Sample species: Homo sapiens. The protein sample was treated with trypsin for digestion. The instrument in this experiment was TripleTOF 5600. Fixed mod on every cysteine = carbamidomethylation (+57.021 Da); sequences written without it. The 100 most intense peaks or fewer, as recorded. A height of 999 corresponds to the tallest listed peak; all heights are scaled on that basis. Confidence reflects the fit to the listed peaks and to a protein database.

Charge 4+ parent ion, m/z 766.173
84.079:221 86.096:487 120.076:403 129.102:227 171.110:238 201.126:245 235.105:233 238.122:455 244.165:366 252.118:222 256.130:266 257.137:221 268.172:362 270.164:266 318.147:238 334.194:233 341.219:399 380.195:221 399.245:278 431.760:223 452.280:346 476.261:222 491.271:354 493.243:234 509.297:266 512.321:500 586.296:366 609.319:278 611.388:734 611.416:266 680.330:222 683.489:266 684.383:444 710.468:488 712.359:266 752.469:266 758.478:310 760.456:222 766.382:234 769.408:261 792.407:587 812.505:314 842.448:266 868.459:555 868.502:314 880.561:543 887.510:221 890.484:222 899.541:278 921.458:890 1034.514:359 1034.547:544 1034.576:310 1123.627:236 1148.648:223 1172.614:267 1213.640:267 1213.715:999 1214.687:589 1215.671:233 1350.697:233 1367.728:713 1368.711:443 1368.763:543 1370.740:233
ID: RLLEVVTSISDIPTGIPVHLELASMTNR, probability 0.90
Modified residues: none
Formula: C134H229N37O42S
Backbone bonds with an ion: 10 of 27
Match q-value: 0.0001
Source protein: ADP-dependent glucokinase (ADPGK, Q9BRR6)
Measured neutral mass: 3060.663 Da
Fragment annotation: 86.096 = Imm-L/I, 238.122 = int(PTG-H2O), 256.130 = int(PTG), 380.195 = int(HLE), 512.321 = b4+, 586.296 = y10++, 611.388 = b5+, 710.468 = b6+, 769.408 = y14++, 792.407 = y7+, 868.459 = y16++, 887.510 = b17-H2O++, 921.458 = y8+, 1034.514 = y9+, 1350.697 = y12-NH3+, 1367.728 = y12+